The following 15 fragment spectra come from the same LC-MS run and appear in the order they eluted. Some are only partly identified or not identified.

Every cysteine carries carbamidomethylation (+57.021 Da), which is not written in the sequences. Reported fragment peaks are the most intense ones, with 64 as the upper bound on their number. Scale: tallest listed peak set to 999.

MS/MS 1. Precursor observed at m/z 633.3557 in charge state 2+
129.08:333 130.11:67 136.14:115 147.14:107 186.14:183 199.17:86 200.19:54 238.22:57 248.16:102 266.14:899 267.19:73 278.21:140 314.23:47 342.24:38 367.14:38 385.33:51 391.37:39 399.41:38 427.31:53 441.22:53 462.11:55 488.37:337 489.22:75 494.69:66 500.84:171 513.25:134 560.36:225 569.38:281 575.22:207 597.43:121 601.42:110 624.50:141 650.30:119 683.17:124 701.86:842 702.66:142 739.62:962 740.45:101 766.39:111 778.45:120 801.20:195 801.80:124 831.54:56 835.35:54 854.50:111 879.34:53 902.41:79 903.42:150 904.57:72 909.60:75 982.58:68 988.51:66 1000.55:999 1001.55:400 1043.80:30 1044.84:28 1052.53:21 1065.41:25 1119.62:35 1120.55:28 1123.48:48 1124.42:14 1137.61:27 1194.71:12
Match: AGHPSSLKPIMK (99%)
Mods: none | Intensity explained: 50% | Precursor neutral mass: 1264.697 Da
Annotated peaks: 129.08 [b2], 147.14 [y1], 238.22 [a3], 248.16 [b3-H2O], 266.14 [b3], 278.21 [y2], 391.37 [y3], 488.37 [y4], 489.22 [y4 isotope], 500.84 [y9++], 560.36 [b11++ or y10-H2O++], 569.38 [y10++], 624.50 [precursor-H2O++], 650.30 [b7], 778.45 [b8], 903.42 [y8], 904.57 [y8 isotope], 982.58 [y9-H2O], 988.51 [b10], 1000.55 [y9], 1001.55 [y9 isotope], 1137.61 [y10], 1194.71 [y11]

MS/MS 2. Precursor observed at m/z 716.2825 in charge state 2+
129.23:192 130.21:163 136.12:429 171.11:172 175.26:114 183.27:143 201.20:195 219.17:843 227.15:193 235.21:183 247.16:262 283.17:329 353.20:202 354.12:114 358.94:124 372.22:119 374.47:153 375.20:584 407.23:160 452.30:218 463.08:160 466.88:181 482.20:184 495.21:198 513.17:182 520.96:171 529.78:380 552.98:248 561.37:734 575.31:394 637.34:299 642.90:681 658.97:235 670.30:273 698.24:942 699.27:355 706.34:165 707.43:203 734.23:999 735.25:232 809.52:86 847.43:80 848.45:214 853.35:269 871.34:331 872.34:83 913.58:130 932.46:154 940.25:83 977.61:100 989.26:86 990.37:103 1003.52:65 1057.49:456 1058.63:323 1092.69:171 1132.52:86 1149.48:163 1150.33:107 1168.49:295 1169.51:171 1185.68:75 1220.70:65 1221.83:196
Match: DMQWHPHGCYT (99%)
Mods: only the fixed ones | Intensity explained: 62% | Protein: Beta-crystallin B1 (crybb1l1, E7F8M1) | Species: Danio rerio | Precursor neutral mass: 1430.550 Da
Annotated peaks: 136.12 [immonium Y], 219.17 [a2], 247.16 [b2], 283.17 [y2], 375.20 [b3], 466.88 [b7++], 482.20 [y4-H2O], 561.37 [b4], 575.31 [b9++], 637.34 [y5], 658.97 [y10++], 670.30 [a5], 698.24 [b5], 699.27 [b5 isotope], 707.43 [precursor-H2O++], 734.23 [y6], 735.25 [y6 isotope], 853.35 [y7-H2O], 871.34 [y7], 872.34 [y7 isotope], 932.46 [b7], 1057.49 [y8], 1058.63 [y8 isotope], 1132.52 [b9-NH3], 1149.48 [b9], 1150.33 [b9 isotope], 1168.49 [y9-NH3], 1169.51 [y9-NH3 isotope], 1185.68 [y9]

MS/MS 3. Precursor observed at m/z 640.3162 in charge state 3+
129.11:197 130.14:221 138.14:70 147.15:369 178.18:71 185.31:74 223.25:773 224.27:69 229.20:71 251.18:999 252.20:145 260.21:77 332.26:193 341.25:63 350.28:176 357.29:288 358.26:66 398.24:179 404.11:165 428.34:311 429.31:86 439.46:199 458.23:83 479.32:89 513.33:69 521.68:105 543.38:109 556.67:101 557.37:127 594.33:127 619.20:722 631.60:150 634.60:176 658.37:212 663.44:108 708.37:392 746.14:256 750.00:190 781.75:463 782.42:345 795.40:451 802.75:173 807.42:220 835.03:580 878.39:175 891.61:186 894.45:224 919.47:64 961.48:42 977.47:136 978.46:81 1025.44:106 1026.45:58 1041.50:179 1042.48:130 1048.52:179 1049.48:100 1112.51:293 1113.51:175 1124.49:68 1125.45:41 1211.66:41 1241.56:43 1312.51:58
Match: HLVEN[Deamidated]NVAM[Oxidation]VHDDAPLK (95%); HLVENN[Deamidated]VAM[Oxidation]VHDDAPLK (5%)
Positional isomers that this scan does not fully resolve.
Mods: deamidation on N5 and oxidation on M9 | Intensity explained: 70% | Protein: Vitellogenin 2 (vtg2, Q1MTC4) | Species: Danio rerio | Precursor neutral mass: 1917.927 Da
Annotated peaks for the first candidate: 129.11 [y1-H2O], 130.14 [y1-NH3], 147.15 [y1], 223.25 [a2], 251.18 [b2], 260.21 [y2], 332.26 [b3-H2O], 350.28 [b3], 357.29 [y3], 358.26 [y3 isotope], 398.24 [y7++], 428.34 [y4], 429.31 [y4 isotope], 479.32 [b4], 513.33 [b9++], 521.68 [y9++ or b14+++], 543.38 [y5], 556.67 [y10++], 594.33 [b5], 631.60 [b11++], 634.60 [precursor-H2O+++], 658.37 [y6], 663.44 [y12++], 708.37 [b6], 781.75 [b14++], 795.40 [y7], 807.42 [b7], 835.03 [y15++], 891.61 [y16++], 894.45 [y8], 1025.44 [b9], 1026.45 [b9 isotope], 1041.50 [y9], 1042.48 [y9 isotope], 1112.51 [y10], 1113.51 [y10 isotope], 1124.49 [b10], 1125.45 [b10 isotope], 1211.66 [y11]

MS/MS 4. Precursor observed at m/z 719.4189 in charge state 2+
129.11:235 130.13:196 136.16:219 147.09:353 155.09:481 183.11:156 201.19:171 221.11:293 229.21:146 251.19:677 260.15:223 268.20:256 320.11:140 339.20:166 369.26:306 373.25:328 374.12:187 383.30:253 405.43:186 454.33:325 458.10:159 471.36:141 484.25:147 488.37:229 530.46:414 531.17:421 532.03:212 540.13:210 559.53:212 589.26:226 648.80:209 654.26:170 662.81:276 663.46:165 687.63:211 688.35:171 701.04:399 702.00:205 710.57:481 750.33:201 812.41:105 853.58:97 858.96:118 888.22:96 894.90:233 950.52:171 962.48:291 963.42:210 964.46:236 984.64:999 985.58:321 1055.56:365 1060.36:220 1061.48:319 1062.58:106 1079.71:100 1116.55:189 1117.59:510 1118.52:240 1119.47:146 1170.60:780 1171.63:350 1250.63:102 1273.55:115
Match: [Delta:H(2)C(2)]-IKDAPAQTVEVLK (80%)
Precursor neutral mass: 1436.823 Da
Annotated peaks: 129.11 [y1-H2O], 147.09 [y1], 251.19 [b2-NH3], 260.15 [y2], 268.20 [b2], 383.30 [b3], 454.33 [b4], 471.36 [y4-NH3], 488.37 [y4], 688.35 [y6], 710.57 [precursor-H2O++], 750.33 [b7], 950.52 [b9], 984.64 [y9], 985.58 [y9 isotope], 1055.56 [y10], 1061.48 [b10-H2O], 1079.71 [b10], 1170.60 [y11], 1171.63 [y11 isotope]

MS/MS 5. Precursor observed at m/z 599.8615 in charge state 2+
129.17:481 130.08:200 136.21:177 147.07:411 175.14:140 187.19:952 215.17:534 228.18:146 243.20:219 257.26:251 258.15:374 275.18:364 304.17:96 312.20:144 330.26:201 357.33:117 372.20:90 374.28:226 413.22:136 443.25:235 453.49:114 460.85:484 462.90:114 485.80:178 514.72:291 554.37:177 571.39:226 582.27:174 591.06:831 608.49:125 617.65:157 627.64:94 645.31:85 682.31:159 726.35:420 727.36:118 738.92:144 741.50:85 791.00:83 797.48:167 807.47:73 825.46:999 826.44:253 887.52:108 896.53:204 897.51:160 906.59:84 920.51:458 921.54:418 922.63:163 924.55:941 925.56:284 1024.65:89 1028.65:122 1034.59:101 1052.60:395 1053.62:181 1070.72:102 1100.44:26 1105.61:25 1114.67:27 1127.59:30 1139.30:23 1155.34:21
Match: [Acetyl]-IRELTAVVQK (25%)
Precursor neutral mass: 1197.708 Da
Annotated peaks: 129.17 [y1-H2O], 147.07 [y1], 258.15 [y2-NH3], 275.18 [y2], 312.20 [b2], 374.28 [y3], 413.22 [a3], 462.90 [b8++], 554.37 [b4], 591.06 [precursor-H2O++], 645.31 [y6], 726.35 [b6], 727.36 [b6 isotope], 797.48 [a7], 807.47 [b7-H2O], 825.46 [b7], 826.44 [b7 isotope], 887.52 [y8], 896.53 [a8], 906.59 [b8-H2O], 924.55 [b8], 925.56 [b8 isotope], 1024.65 [a9], 1034.59 [b9-H2O], 1052.60 [b9], 1053.62 [b9 isotope]

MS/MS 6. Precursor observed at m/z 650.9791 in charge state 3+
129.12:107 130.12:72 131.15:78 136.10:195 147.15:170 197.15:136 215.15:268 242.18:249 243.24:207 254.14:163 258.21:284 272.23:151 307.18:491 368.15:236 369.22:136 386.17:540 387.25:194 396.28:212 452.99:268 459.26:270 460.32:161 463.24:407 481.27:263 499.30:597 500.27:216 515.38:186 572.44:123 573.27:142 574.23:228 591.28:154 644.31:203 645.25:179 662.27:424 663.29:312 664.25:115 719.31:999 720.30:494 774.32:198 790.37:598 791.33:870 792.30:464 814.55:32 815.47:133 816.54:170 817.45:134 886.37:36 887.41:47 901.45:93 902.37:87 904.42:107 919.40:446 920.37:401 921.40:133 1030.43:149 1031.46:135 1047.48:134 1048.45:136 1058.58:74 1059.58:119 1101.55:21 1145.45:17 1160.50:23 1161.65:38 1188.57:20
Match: [Acetyl]-TQNIYELQEAGAQGVCK (70%)
Precursor neutral mass: 1949.915 Da
Annotated peaks: 129.12 [y1-H2O], 136.10 [immonium Y], 147.15 [y1], 254.14 [b2-H2O], 272.23 [b2], 307.18 [y2], 368.15 [b3-H2O], 386.17 [b3], 387.25 [b3 isotope], 463.24 [y4], 481.27 [b4-H2O], 499.30 [b4], 500.27 [b4 isotope], 515.38 [y10-H2O++], 572.44 [b9-H2O++ or y11-NH3++], 573.27 [y5-H2O], 574.23 [y5-NH3], 591.28 [y5], 644.31 [b5-H2O or y6-H2O], 662.27 [y6 or b5], 719.31 [y7], 720.30 [y7 isotope], 774.32 [b6-NH3 or y14-H2O++], 790.37 [y8], 791.33 [b6], 792.30 [b6 isotope], 886.37 [b7-H2O], 887.41 [b7-NH3], 904.42 [b7 or y16++], 919.40 [y9], 1030.43 [y10-NH3], 1047.48 [y10], 1160.50 [y11], 1161.65 [b9]

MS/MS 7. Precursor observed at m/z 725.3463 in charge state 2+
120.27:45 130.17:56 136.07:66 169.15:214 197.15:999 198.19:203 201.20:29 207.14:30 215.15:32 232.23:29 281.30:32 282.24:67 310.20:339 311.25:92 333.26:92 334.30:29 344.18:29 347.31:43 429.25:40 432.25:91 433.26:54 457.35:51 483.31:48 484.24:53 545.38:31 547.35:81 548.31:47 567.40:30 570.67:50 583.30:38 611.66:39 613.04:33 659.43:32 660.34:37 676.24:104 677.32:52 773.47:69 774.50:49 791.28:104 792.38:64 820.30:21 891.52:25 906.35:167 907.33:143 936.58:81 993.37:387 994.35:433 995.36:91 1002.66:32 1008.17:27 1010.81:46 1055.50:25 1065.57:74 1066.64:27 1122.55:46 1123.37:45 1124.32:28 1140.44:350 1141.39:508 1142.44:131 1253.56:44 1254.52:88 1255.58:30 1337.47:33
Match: [Delta:H(2)C(2)]-IGIFSDDEDVTGR (85%)
Mods: an acetaldehyde adduct on the N-terminus | Intensity explained: 53% | Protein: Calcium-transporting ATPase (atp2a1, Q642Z0) | Species: Danio rerio | Precursor neutral mass: 1448.678 Da
Annotated peaks: 169.15 [a2], 197.15 [b2], 215.15 [y2-NH3], 232.23 [y2], 282.24 [a3], 310.20 [b3], 333.26 [y3], 429.25 [a4], 432.25 [y4], 457.35 [b4], 547.35 [y5], 659.43 [b6], 676.24 [y6], 677.32 [y6 isotope], 773.47 [y7-H2O], 791.28 [y7], 792.38 [y7 isotope], 906.35 [y8], 993.37 [y9], 1122.55 [y10-H2O], 1140.44 [y10], 1253.56 [y11]

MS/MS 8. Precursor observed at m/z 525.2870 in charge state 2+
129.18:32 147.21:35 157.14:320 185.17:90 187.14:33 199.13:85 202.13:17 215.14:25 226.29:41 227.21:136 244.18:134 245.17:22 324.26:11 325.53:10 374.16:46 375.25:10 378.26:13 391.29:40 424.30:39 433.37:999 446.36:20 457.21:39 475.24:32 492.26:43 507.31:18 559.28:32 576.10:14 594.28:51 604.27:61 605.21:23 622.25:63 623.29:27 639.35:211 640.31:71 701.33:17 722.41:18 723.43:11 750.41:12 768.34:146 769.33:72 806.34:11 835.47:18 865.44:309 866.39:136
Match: ALPEFTFPK (99%)
Mods: none | Intensity explained: 85% | Protein: Apolipoprotein Bb, tandem duplicate 1 isoform X1 (apobb.1, A0A8M2B7H0) | Species: Danio rerio | Precursor neutral mass: 1048.559 Da
Annotated peaks: 129.18 [y1-H2O], 147.21 [y1], 157.14 [a2], 185.17 [b2], 226.29 [y2-H2O], 227.21 [y2-NH3], 244.18 [y2], 374.16 [y3-NH3], 375.25 [y3-NH3 isotope], 391.29 [y3], 424.30 [y7-H2O++], 433.37 [y7++], 475.24 [y4-NH3], 492.26 [y4], 622.25 [y5-NH3], 623.29 [y5-NH3 isotope], 639.35 [y5], 640.31 [y5 isotope], 750.41 [y6-H2O], 768.34 [y6], 769.33 [y6 isotope], 865.44 [y7], 866.39 [y7 isotope]

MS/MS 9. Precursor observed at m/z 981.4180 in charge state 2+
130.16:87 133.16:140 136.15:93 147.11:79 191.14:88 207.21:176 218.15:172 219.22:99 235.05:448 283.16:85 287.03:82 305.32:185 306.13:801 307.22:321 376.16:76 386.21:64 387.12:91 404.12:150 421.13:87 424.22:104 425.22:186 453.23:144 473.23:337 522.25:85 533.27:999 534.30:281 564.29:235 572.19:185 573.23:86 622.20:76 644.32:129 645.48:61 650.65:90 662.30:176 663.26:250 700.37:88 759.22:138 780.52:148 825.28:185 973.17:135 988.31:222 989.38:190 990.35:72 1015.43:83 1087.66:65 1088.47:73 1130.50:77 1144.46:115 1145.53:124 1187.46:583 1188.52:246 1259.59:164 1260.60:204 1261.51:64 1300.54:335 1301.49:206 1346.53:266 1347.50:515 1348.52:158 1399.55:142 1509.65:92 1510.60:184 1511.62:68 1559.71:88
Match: SFAFYSN[Deamidated]GVYYEPECK (75%)
Precursor neutral mass: 1960.821 Da
Annotated peaks: 130.16 [y1-NH3], 136.15 [immonium Y], 147.11 [y1], 207.21 [a2], 235.05 [b2], 306.13 [b3], 425.22 [a4], 453.23 [b4], 533.27 [y4], 534.30 [y4 isotope], 644.32 [y5-H2O], 645.48 [y5-H2O isotope], 662.30 [y5], 825.28 [y6], 988.31 [y7], 1087.66 [y8], 1144.46 [y9], 1259.59 [y10], 1300.54 [b11], 1301.49 [b11 isotope], 1346.53 [y11], 1509.65 [y12]

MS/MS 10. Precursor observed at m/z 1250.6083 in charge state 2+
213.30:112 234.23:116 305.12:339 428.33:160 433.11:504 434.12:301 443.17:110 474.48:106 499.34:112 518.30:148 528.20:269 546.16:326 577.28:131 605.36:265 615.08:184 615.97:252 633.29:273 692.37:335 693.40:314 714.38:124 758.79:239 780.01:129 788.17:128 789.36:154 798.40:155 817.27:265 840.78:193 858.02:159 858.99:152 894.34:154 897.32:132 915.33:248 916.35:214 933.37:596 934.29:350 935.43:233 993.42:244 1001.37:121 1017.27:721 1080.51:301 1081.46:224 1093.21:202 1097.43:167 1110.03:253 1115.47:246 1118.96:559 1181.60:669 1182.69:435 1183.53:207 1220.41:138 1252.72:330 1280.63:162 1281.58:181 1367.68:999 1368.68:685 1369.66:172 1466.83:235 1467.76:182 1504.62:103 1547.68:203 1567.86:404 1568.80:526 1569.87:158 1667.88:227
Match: no peptide assigned
Precursor neutral mass: 2499.202 Da

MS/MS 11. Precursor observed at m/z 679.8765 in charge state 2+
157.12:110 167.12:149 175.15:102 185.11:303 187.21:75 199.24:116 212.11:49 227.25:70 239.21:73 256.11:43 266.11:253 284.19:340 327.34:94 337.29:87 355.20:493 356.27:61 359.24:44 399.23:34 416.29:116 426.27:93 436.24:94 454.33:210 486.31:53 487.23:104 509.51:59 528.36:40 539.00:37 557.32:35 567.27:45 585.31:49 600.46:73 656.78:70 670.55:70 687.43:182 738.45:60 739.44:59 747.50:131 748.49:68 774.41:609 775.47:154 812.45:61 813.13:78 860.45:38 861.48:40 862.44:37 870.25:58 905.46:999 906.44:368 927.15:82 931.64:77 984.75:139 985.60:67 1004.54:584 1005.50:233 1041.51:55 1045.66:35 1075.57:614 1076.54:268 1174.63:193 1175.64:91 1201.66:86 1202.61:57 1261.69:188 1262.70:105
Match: PSVAVMSSLAGALR (99%)
Mods: none | Intensity explained: 80% | Protein: Vitellogenin 2 (vtg2, Q1MTC4) | Species: Danio rerio | Precursor neutral mass: 1357.738 Da
Annotated peaks: 157.12 [a2 or y1-H2O], 167.12 [b2-H2O], 175.15 [y1], 185.11 [b2], 256.11 [a3], 266.11 [b3-H2O], 284.19 [b3], 327.34 [a4], 337.29 [b4-H2O], 355.20 [b4], 356.27 [b4 isotope], 359.24 [y3], 399.23 [y4-NH3], 416.29 [y4], 426.27 [a5], 436.24 [b5-H2O], 454.33 [b5], 487.23 [y5], 557.32 [a6], 567.27 [b6-H2O], 585.31 [b6], 600.46 [y6], 687.43 [y7], 774.41 [y8], 775.47 [y8 isotope], 905.46 [y9], 906.44 [y9 isotope], 1004.54 [y10], 1005.50 [y10 isotope], 1075.57 [y11], 1076.54 [y11 isotope], 1174.63 [y12], 1175.64 [y12 isotope], 1261.69 [y13], 1262.70 [y13 isotope]

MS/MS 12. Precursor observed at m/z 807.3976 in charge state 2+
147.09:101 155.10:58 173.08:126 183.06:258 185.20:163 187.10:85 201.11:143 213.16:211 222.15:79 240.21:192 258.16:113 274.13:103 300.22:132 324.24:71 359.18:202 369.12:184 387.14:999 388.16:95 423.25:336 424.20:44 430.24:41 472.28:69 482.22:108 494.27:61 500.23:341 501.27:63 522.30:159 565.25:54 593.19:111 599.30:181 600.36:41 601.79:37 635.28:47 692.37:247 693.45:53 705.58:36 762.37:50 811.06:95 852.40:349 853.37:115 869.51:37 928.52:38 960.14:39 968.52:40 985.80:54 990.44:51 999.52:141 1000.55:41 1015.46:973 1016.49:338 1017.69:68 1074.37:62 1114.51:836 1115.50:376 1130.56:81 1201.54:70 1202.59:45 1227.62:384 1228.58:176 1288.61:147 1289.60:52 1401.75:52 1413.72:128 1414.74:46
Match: [Acetyl]-ASGEIVYCGLVFEK (75%)
Precursor neutral mass: 1612.781 Da
Annotated peaks: 147.09 [y1], 173.08 [a2], 183.06 [b2-H2O], 201.11 [b2], 240.21 [b3-H2O], 258.16 [b3 or y2-H2O], 359.18 [a4], 369.12 [b4-H2O], 387.14 [b4], 388.16 [b4 isotope], 423.25 [y3], 424.20 [y3 isotope], 472.28 [a5], 482.22 [b5-H2O], 500.23 [b5], 501.27 [b5 isotope], 522.30 [y4], 599.30 [b6], 600.36 [b6 isotope], 635.28 [y5], 692.37 [y6], 693.45 [y6 isotope], 762.37 [b7], 852.40 [y7], 853.37 [y7 isotope], 1015.46 [y8], 1016.49 [y8 isotope], 1074.37 [b10-H2O], 1114.51 [y9], 1115.50 [y9 isotope], 1227.62 [y10], 1228.58 [y10 isotope], 1413.72 [y12], 1414.74 [y12 isotope]

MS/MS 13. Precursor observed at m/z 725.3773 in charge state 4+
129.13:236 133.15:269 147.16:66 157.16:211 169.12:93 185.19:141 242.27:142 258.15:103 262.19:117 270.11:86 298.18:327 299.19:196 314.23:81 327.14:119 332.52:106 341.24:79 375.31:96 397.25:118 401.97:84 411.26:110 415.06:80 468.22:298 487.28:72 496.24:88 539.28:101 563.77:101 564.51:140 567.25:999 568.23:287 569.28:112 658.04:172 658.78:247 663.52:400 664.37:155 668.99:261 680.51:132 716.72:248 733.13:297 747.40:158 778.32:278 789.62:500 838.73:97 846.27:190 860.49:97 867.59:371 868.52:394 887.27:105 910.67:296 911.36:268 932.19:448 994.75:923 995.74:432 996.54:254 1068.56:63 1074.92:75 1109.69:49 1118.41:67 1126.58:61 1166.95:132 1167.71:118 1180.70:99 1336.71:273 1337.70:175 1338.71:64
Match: HCVAVPSCPAELLKPIHEITAEAIS[Formyl]K (85%)
Mods: formylation on S25 | Intensity explained: 59% | Protein: Vitellogenin 7 precursor (vtg7, A3KMS4) | Species: Danio rerio | Precursor neutral mass: 2897.480 Da
Annotated peaks: 129.13 [y1-H2O], 147.16 [y1], 262.19 [y2], 270.11 [a2], 298.18 [b2], 375.31 [y3], 397.25 [b3], 468.22 [b4], 539.28 [a5], 563.77 [y10++], 567.25 [b5], 568.23 [b5 isotope], 663.52 [y18+++], 668.99 [y12++], 680.51 [b18+++], 716.72 [y19+++], 733.13 [y13++], 747.40 [y7], 778.32 [y21+++], 789.62 [y14++], 846.27 [y15++], 860.49 [y8], 887.27 [b16++], 910.67 [y16++], 911.36 [b8], 994.75 [y18++], 1074.92 [y19++], 1126.58 [y10], 1166.95 [y21++], 1336.71 [y12], 1337.70 [y12 isotope]

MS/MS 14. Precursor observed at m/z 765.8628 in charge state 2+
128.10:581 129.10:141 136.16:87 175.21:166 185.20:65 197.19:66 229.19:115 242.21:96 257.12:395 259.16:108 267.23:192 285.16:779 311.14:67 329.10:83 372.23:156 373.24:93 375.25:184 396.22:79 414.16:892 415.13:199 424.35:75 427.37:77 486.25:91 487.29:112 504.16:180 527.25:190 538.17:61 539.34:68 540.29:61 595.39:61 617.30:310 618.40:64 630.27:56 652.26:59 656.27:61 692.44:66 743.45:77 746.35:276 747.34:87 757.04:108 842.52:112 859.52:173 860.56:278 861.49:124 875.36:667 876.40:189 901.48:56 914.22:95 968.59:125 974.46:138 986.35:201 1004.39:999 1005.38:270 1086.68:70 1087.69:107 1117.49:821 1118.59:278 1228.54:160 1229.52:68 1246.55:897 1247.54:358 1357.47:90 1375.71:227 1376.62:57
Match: [Acetyl]-IEELEEELEAER (40%); [Acetyl]-IEELEEEIEAER (40%)
I/L variants: identical fragment masses.
Precursor neutral mass: 1529.711 Da
Annotated peaks for the first candidate: 128.10 [a1], 175.21 [y1], 257.12 [a2], 267.23 [b2-H2O], 285.16 [b2], 375.25 [y3], 396.22 [b3-H2O], 414.16 [b3], 415.13 [b3 isotope], 486.25 [y4-H2O], 504.16 [y4], 527.25 [b4], 617.30 [y5], 618.40 [y5 isotope], 656.27 [b5], 746.35 [y6], 747.34 [y6 isotope], 757.04 [precursor-H2O++], 875.36 [y7], 876.40 [y7 isotope], 986.35 [y8-H2O], 1004.39 [y8], 1005.38 [y8 isotope], 1117.49 [y9], 1118.59 [y9 isotope], 1228.54 [y10-H2O], 1246.55 [y10], 1247.54 [y10 isotope], 1375.71 [y11], 1376.62 [y11 isotope]

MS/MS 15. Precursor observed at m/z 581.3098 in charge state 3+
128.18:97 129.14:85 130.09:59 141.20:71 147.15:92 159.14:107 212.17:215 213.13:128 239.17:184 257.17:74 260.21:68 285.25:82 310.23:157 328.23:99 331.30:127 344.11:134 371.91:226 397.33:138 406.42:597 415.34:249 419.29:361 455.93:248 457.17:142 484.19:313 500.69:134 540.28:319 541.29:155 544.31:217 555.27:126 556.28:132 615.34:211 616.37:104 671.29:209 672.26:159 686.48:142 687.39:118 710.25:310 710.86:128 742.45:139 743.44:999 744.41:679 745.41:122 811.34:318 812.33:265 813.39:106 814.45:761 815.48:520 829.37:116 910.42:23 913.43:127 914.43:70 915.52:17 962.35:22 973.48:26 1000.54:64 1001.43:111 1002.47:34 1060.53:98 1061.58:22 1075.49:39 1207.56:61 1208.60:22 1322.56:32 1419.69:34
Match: [Acetyl]-ITAPDMASVAGAANVAIK (85%)
Mods: acetylation on the N-terminus | Intensity explained: 48% | Precursor neutral mass: 1740.908 Da
Annotated peaks: 128.18 [a1], 147.15 [y1], 239.17 [b2-H2O], 257.17 [b2], 260.21 [y2], 310.23 [b3-H2O], 328.23 [b3], 331.30 [y3], 415.34 [b8++], 455.93 [b9-H2O++], 500.69 [y11++ or b10++], 540.28 [b5], 541.29 [b5 isotope], 544.31 [y5], 555.27 [b12-H2O++], 615.34 [y6], 616.37 [y6 isotope], 671.29 [b6], 686.48 [y7], 743.44 [y8], 811.34 [b8-H2O], 814.45 [y9], 829.37 [b8], 910.42 [b9-H2O], 913.43 [y10], 914.43 [y10 isotope], 1000.54 [y11]

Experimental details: Organism of origin: Danio rerio. The study characterises extracellular vesicles (exosomes) in zebrafish using CD63-pHluorin as a marker. EVs from cultured zebrafish fibroblasts were profiled first. Then EVs from dissociated 3 dpf embryos expressing CD63-pHluorin in the yolk syncytial layer were enriched by GFP-trap and compared with a background pull-down from non-expressing control embryos. Conditions of this sample: material: extracellular vesicles. enzyme=trypsin. Mass spectrometer LTQ Orbitrap, fragmentation HCD. Fragment m/z values are accurate only to about 0.5.